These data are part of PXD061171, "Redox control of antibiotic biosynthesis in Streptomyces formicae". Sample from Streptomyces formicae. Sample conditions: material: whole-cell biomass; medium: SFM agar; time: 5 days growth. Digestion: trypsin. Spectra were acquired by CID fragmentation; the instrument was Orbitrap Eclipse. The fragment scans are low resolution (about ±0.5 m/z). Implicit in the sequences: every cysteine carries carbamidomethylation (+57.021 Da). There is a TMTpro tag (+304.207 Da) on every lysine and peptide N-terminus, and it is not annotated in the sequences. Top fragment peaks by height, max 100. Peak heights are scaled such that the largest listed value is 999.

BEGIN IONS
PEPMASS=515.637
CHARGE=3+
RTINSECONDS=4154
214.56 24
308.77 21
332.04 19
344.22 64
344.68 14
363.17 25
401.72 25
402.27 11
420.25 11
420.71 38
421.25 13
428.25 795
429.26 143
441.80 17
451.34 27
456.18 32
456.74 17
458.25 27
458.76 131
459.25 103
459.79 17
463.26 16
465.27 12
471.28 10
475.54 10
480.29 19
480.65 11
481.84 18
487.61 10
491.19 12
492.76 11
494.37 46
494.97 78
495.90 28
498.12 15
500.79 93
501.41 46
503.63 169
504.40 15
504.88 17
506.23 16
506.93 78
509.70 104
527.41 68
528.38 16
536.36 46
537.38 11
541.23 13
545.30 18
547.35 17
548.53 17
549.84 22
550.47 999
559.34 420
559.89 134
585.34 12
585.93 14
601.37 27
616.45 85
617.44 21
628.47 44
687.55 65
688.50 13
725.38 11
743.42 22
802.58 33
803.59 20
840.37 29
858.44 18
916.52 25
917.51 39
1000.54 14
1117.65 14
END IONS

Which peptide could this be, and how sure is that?
VVLADDTVPVGR (prob. 99%)

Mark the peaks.
428.25 -> y4, 527.41 -> y5, 628.47 -> y6, 743.42 -> y7, 616.45 -> b3, 687.55 -> b4, 802.58 -> b5, 917.51 -> b6, 459.25 -> b6 2+, 559.34 -> b8 2+, 500.79 -> b7-H2O 2+, 550.47 -> b8-H2O 2+, 429.26 -> y4 M+1, 528.38 -> y5 M+1, 617.44 -> b3 M+1, 688.50 -> b4 M+1, 803.59 -> b5 M+1